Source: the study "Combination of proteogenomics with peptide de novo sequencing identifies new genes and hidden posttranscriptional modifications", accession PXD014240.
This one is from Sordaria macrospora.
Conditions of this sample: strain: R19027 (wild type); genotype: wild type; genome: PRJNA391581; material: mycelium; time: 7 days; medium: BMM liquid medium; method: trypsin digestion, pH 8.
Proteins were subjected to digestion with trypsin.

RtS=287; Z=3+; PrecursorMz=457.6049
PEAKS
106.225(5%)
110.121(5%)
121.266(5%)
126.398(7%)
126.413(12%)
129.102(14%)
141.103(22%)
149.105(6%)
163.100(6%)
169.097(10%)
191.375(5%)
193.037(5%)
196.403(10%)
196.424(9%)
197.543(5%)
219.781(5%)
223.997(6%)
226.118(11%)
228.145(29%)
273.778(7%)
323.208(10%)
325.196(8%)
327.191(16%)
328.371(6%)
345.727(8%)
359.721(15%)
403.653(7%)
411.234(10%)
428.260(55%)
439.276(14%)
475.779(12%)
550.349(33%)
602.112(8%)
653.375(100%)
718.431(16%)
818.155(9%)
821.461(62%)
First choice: RAPPKPAPQPGVR (0.80); alternatively something else (0.20)
Neutral mass: 1369.793 Da
Interpreted peaks: 141.10 int. AP-CO; 163.10 b3++; 169.10 int. AP; 226.12 int. PQ; 228.15 b2; 323.21 int. PPK; 325.20 b3; 327.19 y6++; 359.72 b7++; 411.23 y8++; 428.26 y4; 550.35 b5; 653.38 y6; 718.43 b7; 821.46 y8